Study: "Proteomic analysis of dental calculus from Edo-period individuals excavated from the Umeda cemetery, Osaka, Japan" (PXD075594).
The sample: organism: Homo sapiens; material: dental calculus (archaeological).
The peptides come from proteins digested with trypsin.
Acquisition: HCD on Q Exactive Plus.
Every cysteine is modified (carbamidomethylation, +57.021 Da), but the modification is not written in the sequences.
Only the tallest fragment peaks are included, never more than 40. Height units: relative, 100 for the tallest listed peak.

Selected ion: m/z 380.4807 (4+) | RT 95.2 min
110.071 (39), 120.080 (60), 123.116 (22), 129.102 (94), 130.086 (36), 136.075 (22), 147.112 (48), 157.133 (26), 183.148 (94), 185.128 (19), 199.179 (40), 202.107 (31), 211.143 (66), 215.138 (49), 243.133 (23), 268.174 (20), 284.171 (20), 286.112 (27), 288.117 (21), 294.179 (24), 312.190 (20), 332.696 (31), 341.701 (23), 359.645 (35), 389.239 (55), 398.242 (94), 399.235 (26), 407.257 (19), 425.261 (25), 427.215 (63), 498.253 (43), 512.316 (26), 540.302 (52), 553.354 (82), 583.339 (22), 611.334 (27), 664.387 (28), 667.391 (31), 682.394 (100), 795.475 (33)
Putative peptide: IPITDALLELRHK (firm)
PTMs: none
Monoisotopic mass: 1517.8930 Da
Matched intensity: 79%
Bonds covered: 8 of 12
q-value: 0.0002
Fragment annotation:
  110.071 Imm-H
  129.102 y1-H2O
  130.086 y1-NH3
  147.112 y1
  157.133 AL-CO internal
  183.148 a2
  185.128 AL internal
  211.143 b2
  215.138 IT internal
  243.133 LE internal
  284.171 y2
  288.117 TDA internal
  294.179 PIT-H2O internal
  312.190 PIT internal
  332.696 y5-H2O^2+
  341.701 y5^2+
  389.239 y6-H2O^2+
  398.242 y6^2+
  399.235 ELR internal
  427.215 PITD internal
  498.253 PITDA internal
  512.316 LELR internal
  540.302 b5
  553.354 y4
  583.339 a6
  611.334 b6
  664.387 y5-H2O
  682.394 y5
  795.475 y6